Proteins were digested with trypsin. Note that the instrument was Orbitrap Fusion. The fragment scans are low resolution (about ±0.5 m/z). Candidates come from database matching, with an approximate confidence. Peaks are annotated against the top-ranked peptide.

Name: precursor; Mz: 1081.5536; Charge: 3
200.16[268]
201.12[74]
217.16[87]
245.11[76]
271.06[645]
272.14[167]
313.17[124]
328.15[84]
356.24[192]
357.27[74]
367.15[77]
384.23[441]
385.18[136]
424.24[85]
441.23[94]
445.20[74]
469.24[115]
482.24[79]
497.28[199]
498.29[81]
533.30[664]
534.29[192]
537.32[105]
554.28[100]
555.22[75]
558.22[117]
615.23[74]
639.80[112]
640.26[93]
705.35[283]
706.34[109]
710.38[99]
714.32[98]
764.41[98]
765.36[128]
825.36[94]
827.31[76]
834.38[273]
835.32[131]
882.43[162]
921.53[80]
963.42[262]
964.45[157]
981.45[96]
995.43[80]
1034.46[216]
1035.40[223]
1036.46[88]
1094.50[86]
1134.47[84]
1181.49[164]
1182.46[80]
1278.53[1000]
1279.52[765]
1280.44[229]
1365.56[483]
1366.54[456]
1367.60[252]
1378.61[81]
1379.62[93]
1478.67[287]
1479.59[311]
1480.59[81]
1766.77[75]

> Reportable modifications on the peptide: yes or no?
Modifications to report: none.

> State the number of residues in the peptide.
32 residues in total.

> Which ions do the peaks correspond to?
[(533.30, "y5"), (705.35, "y7 +GD"), (834.38, "y8 +E"), (963.42, "y9 +E"), (482.24, "y9++"), (1034.46, "y10 +A"), (1181.49, "y11 +F"), (1278.53, "y12 +P"), (639.80, "y12++"), (1365.56, "y13 +S"), (1478.67, "y14 +L"), (200.16, "b2 +AQ"), (271.06, "b3 +A"), (384.23, "b4 +I"), (497.28, "b5 +I"), (554.28, "b6 +G"), (764.41, "b8 +PI"), (1378.61, "b14"), (245.11, "y2-NH3"), (981.45, "y19-H2O++"), (367.15, "b4-NH3"), (537.32, "b6-NH3"), (356.24, "a4"), (469.24, "a5"), (385.18, "b4 13C"), (498.29, "b5 13C"), (534.29, "y5 13C"), (706.34, "y7 13C"), (835.32, "y8 13C"), (964.45, "y9 13C"), (1182.46, "y11 13C"), (1279.52, "y12 13C"), (1366.54, "y13 13C"), (1479.59, "y14 13C")]

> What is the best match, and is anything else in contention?
1. AQAIIGPIGVDLDDVSTVLSPFAEEGDGTISR - 99%

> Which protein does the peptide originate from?
Carbohydrate-selective porin OprB (Tery_0838, Q117S3), residues 284 to 315.